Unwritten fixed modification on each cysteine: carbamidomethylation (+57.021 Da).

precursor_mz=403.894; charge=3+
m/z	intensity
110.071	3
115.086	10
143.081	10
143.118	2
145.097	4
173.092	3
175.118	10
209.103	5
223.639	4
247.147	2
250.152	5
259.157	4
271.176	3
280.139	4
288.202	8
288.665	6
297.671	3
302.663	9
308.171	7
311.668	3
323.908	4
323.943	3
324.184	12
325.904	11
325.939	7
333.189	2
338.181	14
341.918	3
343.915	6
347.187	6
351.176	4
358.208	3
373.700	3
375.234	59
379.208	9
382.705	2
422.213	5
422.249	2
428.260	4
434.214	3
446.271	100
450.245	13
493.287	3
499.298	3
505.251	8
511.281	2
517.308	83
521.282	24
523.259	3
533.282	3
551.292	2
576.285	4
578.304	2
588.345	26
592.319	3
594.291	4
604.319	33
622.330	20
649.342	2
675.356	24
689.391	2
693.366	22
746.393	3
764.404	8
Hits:
* VAHAAATAAASLR - 99%
Chemical formula: C51H88N18O16; Calculated mass: 1208.6626 Da; Bonds covered: 10 of 12; Residues whose order the peaks leave open: V1-H3
Fragment matches: 110.071 is imm(H), 115.086 is internal-AA-CO, 143.081 is internal-AA, 143.118 is a2, 145.097 is internal-AT-CO, 173.092 is internal-AT, 175.118 is y1, 209.103 is internal-AH, 223.639 is y4^2+, 250.152 is y5-H2O^2+, 259.157 is y5^2+, 271.176 is y2-NH3, 280.139 is internal-AHA, 288.202 is y2, 302.663 is b7-H2O^2+, 308.171 is b3, 311.668 is b7^2+, 338.181 is b8-H2O^2+, 347.187 is b8^2+, 351.176 is internal-AHAA, 358.208 is y3-NH3, 373.700 is b9-H2O^2+, 375.234 is y3, 379.208 is b4, 382.705 is b9^2+, 422.249 is a5, 428.260 is y4-H2O, 446.271 is y4, 450.245 is b5, 493.287 is a6, 499.298 is y5-H2O, 511.281 is y11-H2O^2+, 517.308 is y5, 521.282 is b6, 588.345 is y6, 604.319 is b7-H2O, 622.330 is b7, 675.356 is b8-H2O, 689.391 is y7, 693.366 is b8, 746.393 is b9-H2O, 764.404 is b9

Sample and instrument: Sample conditions: run type: standard. The method of fragmentation was HCD. Material: synthetic peptides.